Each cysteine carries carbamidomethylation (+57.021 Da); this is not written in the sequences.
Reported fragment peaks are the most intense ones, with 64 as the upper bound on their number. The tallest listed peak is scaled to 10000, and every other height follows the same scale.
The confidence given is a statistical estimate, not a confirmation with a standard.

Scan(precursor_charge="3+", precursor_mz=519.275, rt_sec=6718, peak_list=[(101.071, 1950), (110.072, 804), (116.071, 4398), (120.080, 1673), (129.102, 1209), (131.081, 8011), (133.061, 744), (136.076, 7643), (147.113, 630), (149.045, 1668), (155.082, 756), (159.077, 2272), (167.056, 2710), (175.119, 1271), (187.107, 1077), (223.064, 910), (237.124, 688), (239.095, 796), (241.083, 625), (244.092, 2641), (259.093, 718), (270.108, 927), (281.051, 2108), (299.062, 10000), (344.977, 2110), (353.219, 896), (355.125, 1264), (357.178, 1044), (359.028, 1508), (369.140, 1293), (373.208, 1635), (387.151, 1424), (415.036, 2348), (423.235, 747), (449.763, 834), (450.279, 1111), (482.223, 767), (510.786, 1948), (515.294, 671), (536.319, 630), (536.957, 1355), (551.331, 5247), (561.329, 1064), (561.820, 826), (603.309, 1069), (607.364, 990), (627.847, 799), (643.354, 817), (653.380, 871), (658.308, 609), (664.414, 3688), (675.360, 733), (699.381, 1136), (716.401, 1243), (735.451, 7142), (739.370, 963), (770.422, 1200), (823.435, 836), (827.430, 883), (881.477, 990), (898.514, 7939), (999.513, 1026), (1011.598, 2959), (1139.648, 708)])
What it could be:
* SAE(me)DQLYAITFRK (80%)
* SAED(me)QLYAITFRK (5%)
These differ only in where the modification sits.
Source protein: Cytochrome b-c1 complex subunit 2, mitochondrial (QCR2, P07257)
Location: 141-153
Species: Saccharomyces cerevisiae
Measured neutral mass: 1554.803 Da
Explained peaks for the leading candidate:
imm. Q	101.071
imm. F	120.080
y1-H2O	129.102
a2	131.081
imm. Y	136.076
y1	147.113
b2	159.077
internal-E(me)D-H2O	241.083
internal-DQ	244.092
internal-E(me)D	259.093
internal-DQL	357.178
internal-E(me)DQ-H2O	369.140
internal-E(me)DQ	387.151
y7²⁺	449.763
y3	450.279
y4	551.331
y9-H2O²⁺	561.329
y9-NH3²⁺	561.820
y10²⁺	627.847
b6	658.308
y5	664.414
y11²⁺	699.381
y6	735.451
y7	898.514
y8	1011.598
y9	1139.648

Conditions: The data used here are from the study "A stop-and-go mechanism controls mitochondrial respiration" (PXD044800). The biological source of the sample is Saccharomyces cerevisiae. Experimental condition: material: mitochondria. Digestion of the proteins employed trypsin. The mass spectrometer was Orbitrap Exploris 480.